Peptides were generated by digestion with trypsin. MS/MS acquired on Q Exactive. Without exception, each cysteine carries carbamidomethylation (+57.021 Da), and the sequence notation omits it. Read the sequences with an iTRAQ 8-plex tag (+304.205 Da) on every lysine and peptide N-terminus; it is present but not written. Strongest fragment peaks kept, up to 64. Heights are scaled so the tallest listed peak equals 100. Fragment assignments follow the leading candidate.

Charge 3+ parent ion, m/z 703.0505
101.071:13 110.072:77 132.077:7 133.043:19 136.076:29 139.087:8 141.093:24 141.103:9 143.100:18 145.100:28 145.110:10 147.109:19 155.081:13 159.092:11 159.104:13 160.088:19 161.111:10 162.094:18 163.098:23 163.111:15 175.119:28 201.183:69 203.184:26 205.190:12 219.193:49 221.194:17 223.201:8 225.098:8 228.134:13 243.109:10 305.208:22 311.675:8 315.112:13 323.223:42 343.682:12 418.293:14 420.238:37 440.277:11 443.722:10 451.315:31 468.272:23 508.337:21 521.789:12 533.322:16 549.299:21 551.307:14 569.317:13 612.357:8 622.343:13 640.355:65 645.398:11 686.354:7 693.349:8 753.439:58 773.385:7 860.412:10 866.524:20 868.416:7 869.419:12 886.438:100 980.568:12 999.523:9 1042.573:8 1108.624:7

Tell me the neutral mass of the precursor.
Subtract 1.00728 from the m/z and multiply the result by 3: 2106.130 Da.

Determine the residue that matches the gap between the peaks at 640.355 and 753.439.
The two peaks differ by 113.084; this matches leucine or isoleucine (L/I), residue mass 113.084.

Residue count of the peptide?
16 residues long.

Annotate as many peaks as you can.
175.119 y1
549.299 y5
686.354 y6
343.682 y6(2+)
773.385 y7
886.438 y8
443.722 y8(2+)
999.523 y9
468.272 b1
569.317 b2
640.355 b3
753.439 b4
866.524 b5
980.568 b6
1108.624 b7
868.416 y8-H2O
869.419 y8-NH3
551.307 b2-H2O
622.343 b3-H2O
440.277 a1
612.357 a3
225.098 internal-SH
228.134 internal-LN
243.109 internal-NQ
101.071 Imm-Q
110.072 Imm-H
136.076 Imm-Y
305.208 whole tag

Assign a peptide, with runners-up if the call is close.
YTAILNQIP[Oxidation]SHSSSIR - 90%

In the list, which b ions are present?
b1, b2, b3, b4, b5, b6 and b7.

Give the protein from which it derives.
Collagen alpha-1(XIV) chain (COL14A1, Q05707), residues 1635 to 1650.

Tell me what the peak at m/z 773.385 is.
What appears at m/z 773.385 is y7, namely the last 7 residues (SHSSSIR), charge 1+.